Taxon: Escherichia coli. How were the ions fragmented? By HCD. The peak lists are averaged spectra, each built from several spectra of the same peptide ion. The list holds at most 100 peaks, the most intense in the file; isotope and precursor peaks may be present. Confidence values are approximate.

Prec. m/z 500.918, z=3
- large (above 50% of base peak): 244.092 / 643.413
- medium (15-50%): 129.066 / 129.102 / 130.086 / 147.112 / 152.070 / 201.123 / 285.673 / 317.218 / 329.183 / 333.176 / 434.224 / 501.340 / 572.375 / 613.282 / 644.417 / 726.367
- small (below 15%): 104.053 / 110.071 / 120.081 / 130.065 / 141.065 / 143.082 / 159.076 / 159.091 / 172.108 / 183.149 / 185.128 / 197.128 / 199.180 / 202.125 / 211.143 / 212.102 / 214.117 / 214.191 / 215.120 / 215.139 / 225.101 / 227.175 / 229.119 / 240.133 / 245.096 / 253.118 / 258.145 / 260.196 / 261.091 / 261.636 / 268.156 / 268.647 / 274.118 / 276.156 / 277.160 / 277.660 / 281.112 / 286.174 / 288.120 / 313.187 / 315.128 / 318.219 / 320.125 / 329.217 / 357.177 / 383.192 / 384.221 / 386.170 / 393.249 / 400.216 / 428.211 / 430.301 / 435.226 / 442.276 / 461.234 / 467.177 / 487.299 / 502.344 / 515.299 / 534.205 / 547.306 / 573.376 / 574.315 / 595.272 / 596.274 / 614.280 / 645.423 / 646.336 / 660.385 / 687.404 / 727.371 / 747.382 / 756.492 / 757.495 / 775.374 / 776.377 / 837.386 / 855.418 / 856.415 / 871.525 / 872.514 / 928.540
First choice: KISWMEIY(ox)TGEK
Probability: 0.99
Could also be: nothing close
Chemical formula: C68H105N15O21S | Matched intensity: 31% | Protein: Isocitrate dehydrogenase [NADP] (icd, P08200) | Taxon: Escherichia coli
Assignments: {"104.053": "imm(M)", "129.102": "y1-H2O+", "130.065": "y2-NH3++", "130.086": "y1-NH3+", "147.112": "y1+", "159.091": "imm(W)", "214.191": "a2+", "258.145": "y2-H2O+", "276.156": "y2+", "288.120": "int. TGE", "329.217": "b3+", "333.176": "y3+", "428.211": "y7++", "434.224": "y4+", "435.226": "y4+ iso1", "467.177": "int. Y(ox)TGE", "487.299": "a4+", "515.299": "b4+", "534.205": "int. SWME", "595.272": "y5-H2O+", "613.282": "y5+", "614.280": "y5+ iso1", "646.336": "b5+", "726.367": "y6+", "727.371": "y6+ iso1", "747.382": "a6+", "775.374": "b6+", "776.377": "b6+ iso1", "837.386": "y7-H2O+", "855.418": "y7+", "856.415": "y7+ iso1"}